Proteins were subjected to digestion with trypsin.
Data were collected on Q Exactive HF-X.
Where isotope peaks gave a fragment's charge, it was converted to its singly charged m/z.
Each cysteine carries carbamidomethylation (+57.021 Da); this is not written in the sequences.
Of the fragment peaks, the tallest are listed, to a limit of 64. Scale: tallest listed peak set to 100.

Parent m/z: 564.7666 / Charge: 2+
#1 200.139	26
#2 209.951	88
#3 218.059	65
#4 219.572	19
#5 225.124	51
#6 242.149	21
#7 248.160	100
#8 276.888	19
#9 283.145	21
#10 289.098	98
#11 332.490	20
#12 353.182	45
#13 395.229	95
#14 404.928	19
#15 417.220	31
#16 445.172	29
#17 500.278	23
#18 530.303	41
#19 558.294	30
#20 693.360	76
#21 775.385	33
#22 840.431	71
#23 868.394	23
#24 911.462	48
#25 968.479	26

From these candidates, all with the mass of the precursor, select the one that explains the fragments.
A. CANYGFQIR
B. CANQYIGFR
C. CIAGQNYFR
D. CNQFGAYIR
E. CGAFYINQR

CGAFYINQR, listed as E. In terms of matched b and y ions, the counts are 1 for A, 1 for B, 1 for C, 1 for D and 8 for E.

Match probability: 99%
Fragment annotation:
* 218.059 = b2
* 289.098 = b3
* 417.220 = y3
* 530.303 = y4
* 693.360 = y5
* 840.431 = y6
* 911.462 = y7
* 968.479 = y8